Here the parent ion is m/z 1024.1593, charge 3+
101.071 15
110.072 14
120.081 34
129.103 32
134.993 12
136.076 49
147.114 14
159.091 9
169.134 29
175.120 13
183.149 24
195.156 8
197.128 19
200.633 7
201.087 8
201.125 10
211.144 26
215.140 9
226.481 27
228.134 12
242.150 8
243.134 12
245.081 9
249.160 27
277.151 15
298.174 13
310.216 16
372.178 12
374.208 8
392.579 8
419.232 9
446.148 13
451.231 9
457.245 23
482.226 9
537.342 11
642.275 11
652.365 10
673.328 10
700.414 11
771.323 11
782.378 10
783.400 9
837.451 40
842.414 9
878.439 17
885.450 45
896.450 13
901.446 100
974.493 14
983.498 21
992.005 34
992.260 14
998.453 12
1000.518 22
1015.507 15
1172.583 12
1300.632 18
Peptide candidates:
* LYPIVNLDEDQPVTNDDEVPSM[Oxidation]LFYK (90%)
Mods: oxidation on M22
Elemental formula: C138H208N30O47S
Calculated mass: 3069.4529 Da
Mass error: +1.0 ppm
Matched intensity: 50%
Protein match: Protein DIA2 (DIA2, Q08496)
Location: 522-547
Species: Saccharomyces cerevisiae
Neutral mass: 3069.456 Da
Order not fixed by the main ion series: L1-Y2, I4-N6, L7-D10, P12-E18, P20-L23, F24-Y25
Peak assignments: {"101.071": "immonium Q", "120.081": "immonium F", "129.103": "y1-H2O", "136.076": "immonium Y", "147.114": "y1", "249.160": "a2", "277.151": "b2", "298.174": "int. PVT", "374.208": "b3", "419.232": "y7-CH4SO++", "451.231": "y7++", "457.245": "y3", "537.342": "int. PIVNL", "642.275": "int. PVTNDD", "652.365": "int. PIVNLD", "700.414": "b6", "837.451": "y7-CH4SO", "901.446": "y7", "983.498": "y8-NH3", "998.453": "y17-H2O++", "1000.518": "y8", "1172.583": "b10", "1300.632": "b11"}

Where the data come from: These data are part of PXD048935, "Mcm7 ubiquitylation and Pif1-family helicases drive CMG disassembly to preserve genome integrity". The sample under study is from Saccharomyces cerevisiae. Conditions of this sample: strain: W303 background; material: cell extract immunoprecipitate; time: mid S-phase; extract: IgG immunoprecipitation, gel lane cut into 40 slices. The peptides come from proteins digested with trypsin. The measurements were made on Orbitrap Exploris 480.